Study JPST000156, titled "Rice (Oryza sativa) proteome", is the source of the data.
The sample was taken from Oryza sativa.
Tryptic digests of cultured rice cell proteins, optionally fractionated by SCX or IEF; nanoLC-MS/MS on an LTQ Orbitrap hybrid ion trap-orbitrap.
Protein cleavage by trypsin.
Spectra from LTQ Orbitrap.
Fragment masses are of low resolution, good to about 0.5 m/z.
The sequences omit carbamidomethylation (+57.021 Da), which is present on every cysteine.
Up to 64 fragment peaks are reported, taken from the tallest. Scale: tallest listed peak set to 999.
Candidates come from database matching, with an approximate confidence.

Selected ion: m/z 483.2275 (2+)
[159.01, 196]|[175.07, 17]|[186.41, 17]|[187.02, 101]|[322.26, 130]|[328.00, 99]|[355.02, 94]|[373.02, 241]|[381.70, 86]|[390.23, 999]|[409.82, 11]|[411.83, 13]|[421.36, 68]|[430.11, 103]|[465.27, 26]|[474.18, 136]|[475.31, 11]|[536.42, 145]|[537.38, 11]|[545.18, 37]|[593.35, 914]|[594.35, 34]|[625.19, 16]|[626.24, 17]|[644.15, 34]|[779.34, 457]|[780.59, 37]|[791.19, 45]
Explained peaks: 175.07 = y1, 322.26 = y2, 421.36 = y3, 536.42 = y4, 593.35 = y5, 779.34 = y6, 390.23 = y6++, 187.02 = b2, 373.02 = b3, 430.11 = b4, 545.18 = b5, 644.15 = b6, 791.19 = b7, 355.02 = b3-H2O, 626.24 = b6-H2O, 474.18 = parent-H2O++, 537.38 = y4 13C, 594.35 = y5 13C
Rank 1: DAWGDVFR
How sure: confident, 99%
Lower-ranked matches: none found
Chemical formula: C44H60N12O13
Calculated monoisotopic mass: 964.4403 Da
Error: +0.2 ppm
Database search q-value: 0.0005
Neutral mass: 964.440 Da
Order not fixed by the main ion series: D1-A2